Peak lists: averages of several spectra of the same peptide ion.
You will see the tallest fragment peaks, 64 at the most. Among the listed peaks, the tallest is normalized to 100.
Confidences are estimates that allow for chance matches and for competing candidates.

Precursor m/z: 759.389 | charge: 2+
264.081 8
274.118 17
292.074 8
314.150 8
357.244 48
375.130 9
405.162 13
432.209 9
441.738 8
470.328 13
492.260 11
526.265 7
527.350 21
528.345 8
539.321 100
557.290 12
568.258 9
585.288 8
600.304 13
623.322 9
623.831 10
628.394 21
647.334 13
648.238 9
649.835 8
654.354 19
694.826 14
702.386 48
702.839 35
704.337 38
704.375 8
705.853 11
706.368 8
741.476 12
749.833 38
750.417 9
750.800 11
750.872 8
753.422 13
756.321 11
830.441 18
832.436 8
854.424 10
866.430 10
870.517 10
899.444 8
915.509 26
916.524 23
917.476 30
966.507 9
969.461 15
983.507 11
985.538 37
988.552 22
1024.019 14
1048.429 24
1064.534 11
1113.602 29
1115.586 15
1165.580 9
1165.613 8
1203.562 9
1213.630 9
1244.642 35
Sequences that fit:
1. IC[Carbamidomethyl]MQDELTGLPIK - very strong
Molecular formula: C65H112N16O21S2
Theoretical neutral mass: 1516.7629 Da
Matched intensity: 32%
Cleavages seen: 10 of 12
Order taken from the database: P11-K13
Labelled peaks:
264.081 8 n/a
274.118 17 b2
292.074 8 n/a
314.150 8 n/a
357.244 48 y3
375.130 9 internal MQD
405.162 13 b3
432.209 9 n/a
441.738 8 n/a
470.328 13 y4
492.260 11 n/a
526.265 7 n/a
527.350 21 y5
528.345 8 y5 13C
539.321 100 n/a
557.290 12 n/a
568.258 9 n/a
585.288 8 n/a
600.304 13 n/a
623.322 9 n/a
623.831 10 n/a
628.394 21 y6
647.334 13 n/a
648.238 9 b5
649.835 8 n/a
654.354 19 n/a
694.826 14 n/a
702.386 48 n/a
702.839 35 y12^2
704.337 38 n/a
704.375 8 n/a
705.853 11 n/a
706.368 8 n/a
741.476 12 y7
749.833 38 n/a
750.417 9 n/a
750.800 11 n/a
750.872 8 p-NH3^2
753.422 13 n/a
756.321 11 n/a
830.441 18 n/a
832.436 8 n/a
854.424 10 n/a
866.430 10 n/a
870.517 10 y8
899.444 8 n/a
915.509 26 n/a
916.524 23 n/a
917.476 30 n/a
966.507 9 n/a
969.461 15 n/a
983.507 11 n/a
985.538 37 y9
988.552 22 n/a
1024.019 14 n/a
1048.429 24 b9
1064.534 11 n/a
1113.602 29 y10
1115.586 15 n/a
1165.580 9 n/a
1165.613 8 n/a
1203.562 9 n/a
1213.630 9 n/a
1244.642 35 y11

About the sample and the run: This one is from Zea mays. Ion dissociation was performed by CID.